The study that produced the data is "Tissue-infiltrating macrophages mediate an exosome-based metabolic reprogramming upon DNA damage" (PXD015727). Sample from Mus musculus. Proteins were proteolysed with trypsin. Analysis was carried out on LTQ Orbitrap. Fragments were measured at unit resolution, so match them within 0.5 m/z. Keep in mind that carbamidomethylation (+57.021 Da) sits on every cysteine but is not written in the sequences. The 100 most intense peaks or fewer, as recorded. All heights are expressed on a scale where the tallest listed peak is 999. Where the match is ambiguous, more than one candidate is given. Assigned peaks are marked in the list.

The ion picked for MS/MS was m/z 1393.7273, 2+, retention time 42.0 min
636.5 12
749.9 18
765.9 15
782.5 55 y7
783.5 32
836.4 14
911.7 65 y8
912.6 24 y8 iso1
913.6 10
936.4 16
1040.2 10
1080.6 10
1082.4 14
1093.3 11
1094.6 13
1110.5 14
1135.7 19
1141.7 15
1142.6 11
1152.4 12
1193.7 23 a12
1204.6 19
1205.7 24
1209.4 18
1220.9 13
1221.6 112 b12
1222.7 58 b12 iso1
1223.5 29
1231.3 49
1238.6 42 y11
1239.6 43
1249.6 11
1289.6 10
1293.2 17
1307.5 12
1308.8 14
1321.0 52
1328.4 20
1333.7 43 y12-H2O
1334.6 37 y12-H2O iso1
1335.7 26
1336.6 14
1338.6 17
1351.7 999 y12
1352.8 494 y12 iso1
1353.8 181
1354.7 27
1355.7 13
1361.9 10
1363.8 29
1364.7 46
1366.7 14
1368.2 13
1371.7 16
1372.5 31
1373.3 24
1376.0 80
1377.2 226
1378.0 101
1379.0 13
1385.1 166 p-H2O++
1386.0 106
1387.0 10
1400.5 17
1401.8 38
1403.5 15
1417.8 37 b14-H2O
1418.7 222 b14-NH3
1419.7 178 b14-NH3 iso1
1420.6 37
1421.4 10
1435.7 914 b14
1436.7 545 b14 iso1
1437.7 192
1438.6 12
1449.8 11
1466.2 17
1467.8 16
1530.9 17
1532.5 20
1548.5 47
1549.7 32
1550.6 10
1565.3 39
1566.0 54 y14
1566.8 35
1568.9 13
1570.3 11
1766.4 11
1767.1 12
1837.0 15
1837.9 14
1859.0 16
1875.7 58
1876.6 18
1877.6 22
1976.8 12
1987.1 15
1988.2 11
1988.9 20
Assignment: RAVPPNNSNAAEVDLPTEELQGLVPR
How sure: very likely
Calculated mass: 2785.4359 Da; Backbone bonds with an ion: 5 of 25; Residues whose order the peaks leave open: R1-E12, V13-D14, P16-E18, L20-R26